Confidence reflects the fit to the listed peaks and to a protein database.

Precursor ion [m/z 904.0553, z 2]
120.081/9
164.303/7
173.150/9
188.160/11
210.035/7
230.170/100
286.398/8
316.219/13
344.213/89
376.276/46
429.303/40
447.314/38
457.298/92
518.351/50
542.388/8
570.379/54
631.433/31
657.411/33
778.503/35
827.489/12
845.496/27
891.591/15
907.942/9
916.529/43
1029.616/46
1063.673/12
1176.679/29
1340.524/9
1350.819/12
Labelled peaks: 376.276 is y1 +K(tmt), 447.314 is y2 +A, 518.351 is y3 +A, 631.433 is y4 +L, 778.503 is y5 +F, 891.591 is y6 +L, 1063.673 is y8 +TA, 1350.819 is y11 +ISS, 344.213 is b1 +(tmt)-N, 457.298 is b2 +I, 570.379 is b3 +I, 657.411 is b4 +S, 845.496 is b6 +ST, 916.529 is b7 +A, 1029.616 is b8 +L, 1176.679 is b9 +F, 827.489 is b6-H2O, 316.219 is a1, 429.303 is a2, 542.388 is a3, 120.081 is Imm-F, 230.170 is intact tag
Likeliest peptide: (tmt)-NIISSTALFLAAK(tmt)
P(correct): 99%
Chemical formula: C78[13C]8H145N17[15N]2O22; Mass error: -3.3 ppm; Matched intensity: 93%; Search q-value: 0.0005; Protein match: Cyclin-T2 (CCNT2, O60583); Neutral mass: 1806.096 Da

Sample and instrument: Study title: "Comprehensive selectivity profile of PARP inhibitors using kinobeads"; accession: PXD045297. The sample under study is from Homo sapiens. Recorded for this sample: material: lysate mix of HEK293, K-562, HepG2 cells and placenta; method: kinobeads pull-down, TMT labelled. The proteins were cleaved with trypsin.